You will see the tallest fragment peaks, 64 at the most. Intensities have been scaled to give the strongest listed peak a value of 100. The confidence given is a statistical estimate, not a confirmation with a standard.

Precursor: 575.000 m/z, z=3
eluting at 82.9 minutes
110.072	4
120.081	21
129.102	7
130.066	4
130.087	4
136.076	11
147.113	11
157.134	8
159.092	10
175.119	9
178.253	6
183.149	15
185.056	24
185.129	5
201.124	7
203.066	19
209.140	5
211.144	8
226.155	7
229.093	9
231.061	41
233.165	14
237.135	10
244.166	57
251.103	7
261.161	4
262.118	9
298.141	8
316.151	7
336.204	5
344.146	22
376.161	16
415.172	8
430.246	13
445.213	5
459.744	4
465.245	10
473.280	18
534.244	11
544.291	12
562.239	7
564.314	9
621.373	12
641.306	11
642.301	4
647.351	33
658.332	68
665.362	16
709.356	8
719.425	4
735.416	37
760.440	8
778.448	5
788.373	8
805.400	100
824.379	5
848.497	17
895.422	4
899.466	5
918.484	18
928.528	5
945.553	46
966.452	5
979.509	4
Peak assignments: 110.072 Imm-H; 136.076 Imm-Y; 175.119 y1; 209.140 a2; 237.135 b2; 336.204 b3; 465.245 b4; 473.280 y8++; 564.314 b5; 621.373 y5; 647.351 b6-H2O; 665.362 b6; 735.416 y6; 760.440 b7-H2O; 778.448 b7; 848.497 y7; 928.528 y8-NH3; 945.553 y8
Proposed peptides: {"HVVEVTIPLNGYILR": "99%"}
Modifications: none
Chemical formula: C80H131N21O21
Share of listed intensity explained: 28%
Backbone bonds with an ion: 10 of 14
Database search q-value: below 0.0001
Precursor neutral mass: 1721.978 Da
Likely also present: DDLFNNWPK, charge 2, m/z 574.77; its peaks: 147.113 y1; 231.061 b2; 244.166 y2; 344.146 b3; 430.246 y3; 544.291 y4; 658.332 y5; 805.400 y6; 918.484 y7

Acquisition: The sample material stems from Moorella thermoacetica ATCC 39073. Sample conditions: strain: ATCC 39073. Proteins were cut into peptides with trypsin. The peptide ions were fragmented by HCD; the mass spectrometer was Orbitrap Fusion Lumos.